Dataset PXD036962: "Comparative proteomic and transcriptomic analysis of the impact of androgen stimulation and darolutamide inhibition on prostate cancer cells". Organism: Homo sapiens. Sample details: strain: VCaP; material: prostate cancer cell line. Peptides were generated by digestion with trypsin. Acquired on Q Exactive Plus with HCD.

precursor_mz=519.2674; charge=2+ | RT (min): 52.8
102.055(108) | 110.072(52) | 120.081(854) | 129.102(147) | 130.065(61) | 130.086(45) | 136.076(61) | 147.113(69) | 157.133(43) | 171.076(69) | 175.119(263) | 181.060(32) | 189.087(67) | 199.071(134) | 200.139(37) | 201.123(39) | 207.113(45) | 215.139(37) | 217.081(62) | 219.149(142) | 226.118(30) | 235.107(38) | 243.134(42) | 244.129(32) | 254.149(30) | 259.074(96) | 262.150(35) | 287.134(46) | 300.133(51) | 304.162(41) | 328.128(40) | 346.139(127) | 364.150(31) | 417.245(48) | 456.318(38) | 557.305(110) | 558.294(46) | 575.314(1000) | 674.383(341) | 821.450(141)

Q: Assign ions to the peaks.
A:
175.119	y1
304.162	y2
417.245	y3
575.314	y5
674.383	y6
821.450	y7
217.081	b2
364.150	b3
287.134	y2-NH3
557.305	y5-H2O
199.071	b2-H2O
346.139	b3-H2O
102.055	a1
189.087	a2
207.113	int SF-CO
215.139	int TL
235.107	int SF
243.134	int LE
120.081	imm. F

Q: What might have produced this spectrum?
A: ESFVGTLER
ID confidence: firm
Also possible: n/a

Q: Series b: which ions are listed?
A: b2 and b3.

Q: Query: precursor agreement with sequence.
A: theoretical_mz=519.2667; error=+1.3 ppm.